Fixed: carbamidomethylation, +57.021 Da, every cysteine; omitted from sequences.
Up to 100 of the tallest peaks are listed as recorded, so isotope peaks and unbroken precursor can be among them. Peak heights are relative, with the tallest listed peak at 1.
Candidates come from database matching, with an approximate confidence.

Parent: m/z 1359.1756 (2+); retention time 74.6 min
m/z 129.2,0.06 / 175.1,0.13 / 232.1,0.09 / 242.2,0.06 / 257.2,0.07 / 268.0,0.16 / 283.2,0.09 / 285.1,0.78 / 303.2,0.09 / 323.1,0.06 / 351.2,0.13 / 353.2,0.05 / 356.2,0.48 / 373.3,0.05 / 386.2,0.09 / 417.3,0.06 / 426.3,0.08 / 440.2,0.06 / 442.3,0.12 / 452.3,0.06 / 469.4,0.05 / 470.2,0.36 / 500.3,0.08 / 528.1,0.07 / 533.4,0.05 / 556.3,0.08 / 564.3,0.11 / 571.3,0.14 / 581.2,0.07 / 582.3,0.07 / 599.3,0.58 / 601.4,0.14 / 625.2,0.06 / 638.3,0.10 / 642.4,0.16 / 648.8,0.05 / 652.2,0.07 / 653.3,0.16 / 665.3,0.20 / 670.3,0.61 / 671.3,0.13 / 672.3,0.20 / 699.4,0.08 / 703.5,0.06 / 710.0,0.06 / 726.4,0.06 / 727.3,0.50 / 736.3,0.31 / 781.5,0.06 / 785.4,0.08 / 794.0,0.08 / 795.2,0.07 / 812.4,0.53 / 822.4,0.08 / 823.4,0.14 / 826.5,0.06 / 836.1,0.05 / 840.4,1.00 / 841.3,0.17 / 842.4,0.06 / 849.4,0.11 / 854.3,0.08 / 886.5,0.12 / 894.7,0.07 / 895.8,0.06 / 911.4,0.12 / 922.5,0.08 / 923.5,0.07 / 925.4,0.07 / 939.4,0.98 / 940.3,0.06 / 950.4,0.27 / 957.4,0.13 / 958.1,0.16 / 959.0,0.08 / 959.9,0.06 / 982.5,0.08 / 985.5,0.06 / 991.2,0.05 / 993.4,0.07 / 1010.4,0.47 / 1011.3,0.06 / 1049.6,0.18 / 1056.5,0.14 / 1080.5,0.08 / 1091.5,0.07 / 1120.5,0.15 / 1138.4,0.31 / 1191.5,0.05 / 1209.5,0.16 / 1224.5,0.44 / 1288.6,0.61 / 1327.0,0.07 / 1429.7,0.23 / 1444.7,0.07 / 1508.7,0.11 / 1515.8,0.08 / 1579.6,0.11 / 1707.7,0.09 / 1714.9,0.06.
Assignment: FHANEAGIVAQAGYPAAVTIATNM[Oxidation]AGR, 0.99
PTMs: oxidation on M24
Chemical formula: C118H185N35O37S
Theoretical neutral mass: 2716.3391 Da
Mass error: -0.9 ppm
Share of listed intensity explained: 71%
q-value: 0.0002
Labelled peaks: 175.1 y1+ +R; 232.1 y2+ +G; 303.2 y3+ +A; 564.3 y5+ +NM[Oxidation]; 665.3 y6+ +T; 736.3 y7+ +A; 849.4 y8+ +I; 950.4 y9+ +T; 1049.6 y10+ +V; 1288.6 y13+ +PAA; 726.4 y14++ +Y; 1508.7 y15+ +G; 1707.7 y17+ +QA; 854.3 y17++; 285.1 b2+ +FH; 356.2 b3+ +A; 470.2 b4+ +N; 599.3 b5+ +E; 670.3 b6+ +A; 727.3 b7+ +G; 840.4 b8+ +I; 939.4 b9+ +V; 1010.4 b10+ +A; 1138.4 b11+ +Q; 1209.5 b12+ +A; 1429.7 b14+ +GY; 268.0 b2-NH3+; 452.3 b4-H2O+; 581.2 b5-H2O+; 652.2 b6-H2O+; 653.3 b6-NH3+; 822.4 b8-H2O+; 823.4 b8-NH3+; 922.5 b9-NH3+; 993.4 b10-NH3+; 257.2 a2+; 571.3 a5+; 812.4 a8+; 911.4 a9+; 982.5 a10+; 1120.5 y11+ or b11-H2O+; 1579.6 y16+ or b16-H2O+; 671.3 b6+ isotope; 841.3 b8+ isotope; 940.3 b9+ isotope; 1011.3 b10+ isotope

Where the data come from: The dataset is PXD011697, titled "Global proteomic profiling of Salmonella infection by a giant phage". Enzyme used for proteolysis: trypsin. The data come from Orbitrap Fusion Lumos. Low-resolution MS/MS; allow 0.5 m/z on fragment masses.